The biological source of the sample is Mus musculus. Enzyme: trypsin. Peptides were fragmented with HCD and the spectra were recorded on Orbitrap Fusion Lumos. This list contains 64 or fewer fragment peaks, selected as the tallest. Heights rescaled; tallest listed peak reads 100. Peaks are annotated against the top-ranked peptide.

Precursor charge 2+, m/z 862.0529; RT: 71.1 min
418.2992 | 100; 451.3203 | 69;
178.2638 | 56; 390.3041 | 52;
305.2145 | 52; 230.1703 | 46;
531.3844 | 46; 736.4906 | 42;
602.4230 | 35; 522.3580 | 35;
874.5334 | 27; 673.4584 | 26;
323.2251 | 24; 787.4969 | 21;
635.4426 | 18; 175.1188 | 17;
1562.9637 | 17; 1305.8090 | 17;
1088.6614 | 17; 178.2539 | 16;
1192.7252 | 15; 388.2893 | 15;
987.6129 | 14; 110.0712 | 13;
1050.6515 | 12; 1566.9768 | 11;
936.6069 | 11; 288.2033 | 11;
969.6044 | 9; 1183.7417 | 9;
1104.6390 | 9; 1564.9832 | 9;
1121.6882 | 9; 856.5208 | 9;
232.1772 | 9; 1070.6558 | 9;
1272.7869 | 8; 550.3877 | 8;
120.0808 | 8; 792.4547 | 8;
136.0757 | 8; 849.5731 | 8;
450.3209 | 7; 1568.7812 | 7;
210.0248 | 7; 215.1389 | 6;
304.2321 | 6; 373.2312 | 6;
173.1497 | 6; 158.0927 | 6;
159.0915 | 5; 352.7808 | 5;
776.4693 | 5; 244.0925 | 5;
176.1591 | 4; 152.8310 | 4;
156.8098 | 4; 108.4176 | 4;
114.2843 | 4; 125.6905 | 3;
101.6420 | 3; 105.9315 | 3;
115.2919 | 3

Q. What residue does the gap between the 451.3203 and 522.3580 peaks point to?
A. gap=71.0377; residue=alanine (A); residue mass=71.0371

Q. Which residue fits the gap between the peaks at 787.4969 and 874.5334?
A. Here the gap is 87.0365, a match for serine (S) with its residue mass of 87.0320.

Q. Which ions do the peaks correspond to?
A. y1 +K[TMTpro] at 451.3203 | y2 +A at 522.3580 | y3 +L at 635.4426 | y4 +T at 736.4906 | y5 +I at 849.5731 | y6 +S at 936.6069 | y7 +N at 1050.6515 | y8 +A at 1121.6882 | y9 +A at 1192.7252 | y10 +I at 1305.8090 | b1 +[TMTpro]-I at 418.2992 | b2 +I at 531.3844 | b3 +A at 602.4230 | b4 +A at 673.4584 | b5 +N at 787.4969 | b6 +S at 874.5334 | b7 +I at 987.6129 | b8 +T at 1088.6614 | b10 +LA at 1272.7869 | b6-H2O at 856.5208 | b7-H2O at 969.6044 | b8-H2O at 1070.6558 | b9-H2O at 1183.7417 | a1 at 390.3041 | int(IT) at 215.1389 | cleaved tag at 305.2145

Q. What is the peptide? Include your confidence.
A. [TMTpro]-IIAANSITLAK[TMTpro]
P(correct): 99%